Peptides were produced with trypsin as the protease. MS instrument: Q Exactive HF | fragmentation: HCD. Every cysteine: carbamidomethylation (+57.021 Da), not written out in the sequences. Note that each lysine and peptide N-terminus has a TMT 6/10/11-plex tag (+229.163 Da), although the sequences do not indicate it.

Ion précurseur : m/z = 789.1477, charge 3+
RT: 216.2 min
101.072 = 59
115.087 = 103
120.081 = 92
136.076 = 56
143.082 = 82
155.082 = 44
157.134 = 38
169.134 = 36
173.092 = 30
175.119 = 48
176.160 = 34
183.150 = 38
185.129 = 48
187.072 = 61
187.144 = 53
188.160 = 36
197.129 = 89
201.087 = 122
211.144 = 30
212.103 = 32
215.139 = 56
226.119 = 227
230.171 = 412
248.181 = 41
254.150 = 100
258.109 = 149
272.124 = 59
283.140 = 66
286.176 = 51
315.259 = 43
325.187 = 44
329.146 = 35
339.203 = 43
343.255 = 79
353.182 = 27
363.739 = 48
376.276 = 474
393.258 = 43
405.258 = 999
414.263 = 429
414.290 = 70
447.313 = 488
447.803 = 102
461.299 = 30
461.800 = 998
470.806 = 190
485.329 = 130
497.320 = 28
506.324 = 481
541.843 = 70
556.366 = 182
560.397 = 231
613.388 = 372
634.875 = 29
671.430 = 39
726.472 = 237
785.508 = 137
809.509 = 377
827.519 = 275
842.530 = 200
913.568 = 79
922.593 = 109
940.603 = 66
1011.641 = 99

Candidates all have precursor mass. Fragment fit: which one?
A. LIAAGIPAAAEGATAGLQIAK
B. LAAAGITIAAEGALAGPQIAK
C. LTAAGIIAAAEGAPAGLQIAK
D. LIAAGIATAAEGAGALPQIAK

The answer is B.

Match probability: 0.99
Interpreted peaks:
immonium Q: 101.072
int AGP: 226.119
intact tag: 230.171
int AEG: 258.109
int AAE: 272.124
int GPQ: 283.140
int TIA: 286.176
a1: 315.259
int AAEG: 329.146
int PQI: 339.203
b1: 343.255
y1: 376.276
y5(2+): 393.258
b2: 414.290
y2: 447.313
b3: 485.329
b4: 556.366
y3: 560.397
b5: 613.388
y4-NH3: 671.430
b6: 726.472
y5: 785.508
b7-H2O: 809.509
b7: 827.519
y6: 842.530
y7: 913.568
b8-H2O: 922.593
b8: 940.603
b9: 1011.641